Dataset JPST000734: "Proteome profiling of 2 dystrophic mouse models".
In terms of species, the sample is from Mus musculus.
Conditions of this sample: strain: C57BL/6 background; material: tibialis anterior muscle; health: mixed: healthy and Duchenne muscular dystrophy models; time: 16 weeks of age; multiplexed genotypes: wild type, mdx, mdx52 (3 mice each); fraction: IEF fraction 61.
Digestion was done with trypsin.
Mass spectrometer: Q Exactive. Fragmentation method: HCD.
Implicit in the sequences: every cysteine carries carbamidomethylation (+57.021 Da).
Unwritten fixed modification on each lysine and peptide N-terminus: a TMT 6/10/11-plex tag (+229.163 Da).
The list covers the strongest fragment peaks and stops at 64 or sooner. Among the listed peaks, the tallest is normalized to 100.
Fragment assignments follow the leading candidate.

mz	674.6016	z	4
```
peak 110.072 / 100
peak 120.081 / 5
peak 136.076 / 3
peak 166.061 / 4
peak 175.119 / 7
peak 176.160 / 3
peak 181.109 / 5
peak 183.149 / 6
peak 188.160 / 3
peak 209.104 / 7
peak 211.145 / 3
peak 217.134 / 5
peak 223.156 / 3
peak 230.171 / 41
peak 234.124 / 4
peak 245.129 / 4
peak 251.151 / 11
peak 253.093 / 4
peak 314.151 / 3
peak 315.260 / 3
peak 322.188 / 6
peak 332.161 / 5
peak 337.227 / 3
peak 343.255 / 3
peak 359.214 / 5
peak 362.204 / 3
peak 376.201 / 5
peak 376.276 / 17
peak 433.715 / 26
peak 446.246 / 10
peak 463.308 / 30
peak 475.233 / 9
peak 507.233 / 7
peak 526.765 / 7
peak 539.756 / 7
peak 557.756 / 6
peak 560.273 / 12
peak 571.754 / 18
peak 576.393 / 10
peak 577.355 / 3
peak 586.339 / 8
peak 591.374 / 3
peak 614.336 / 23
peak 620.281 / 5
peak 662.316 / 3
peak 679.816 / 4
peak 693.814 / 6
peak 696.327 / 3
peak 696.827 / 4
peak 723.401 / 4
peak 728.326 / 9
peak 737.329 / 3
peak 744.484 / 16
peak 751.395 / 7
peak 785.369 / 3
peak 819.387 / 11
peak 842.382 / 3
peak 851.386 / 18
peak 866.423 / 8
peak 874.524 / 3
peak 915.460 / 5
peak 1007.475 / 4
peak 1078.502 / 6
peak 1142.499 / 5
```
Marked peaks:
| m/z | ion |
|---|---|
| 110.072 | immonium H |
| 120.081 | immonium F |
| 181.109 | int(AH-CO) |
| 183.149 | int(PL-CO) |
| 209.104 | int(AH) |
| 211.145 | int(PL) |
| 217.134 | int(PF-CO) |
| 223.156 | int(LH-CO) |
| 230.171 | cleaved tag |
| 245.129 | int(PF) |
| 251.151 | int(LH) |
| 253.093 | int(HD) |
| 314.151 | int(PFS-H2O) |
| 322.188 | int(LHA) |
| 332.161 | int(PFS) |
| 337.227 | y4²⁺ |
| 359.214 | b1 |
| 376.201 | b5²⁺ |
| 376.276 | y1 |
| 433.715 | b6²⁺ |
| 446.246 | b2 |
| 463.308 | y2 |
| 507.233 | b7²⁺ |
| 560.273 | int(PFSID) |
| 571.754 | b8²⁺ |
| 576.393 | y3 |
| 586.339 | a4 |
| 614.336 | b4 |
| 620.281 | b9²⁺ |
| 693.814 | b10²⁺ |
| 723.401 | a5 |
| 728.326 | b11-H2O²⁺ |
| 737.329 | b11²⁺ |
| 744.484 | y5 |
| 751.395 | b5 |
| 842.382 | b13-H2O²⁺ |
| 851.386 | b13²⁺ |
| 866.423 | b6 |
| 1078.502 | b8-CH4SO |
| 1142.499 | b8 |
Best hit: ESPAHDM(+15.99)EPFSIDLHAPLSK
Confidence: secure
Modifications: oxidation on M7
Elemental formula: C114[13C]8H189N27[15N]2O37S
Mass error: +1.6 ppm
Matched intensity: 82%
Cleavages seen: 16 of 19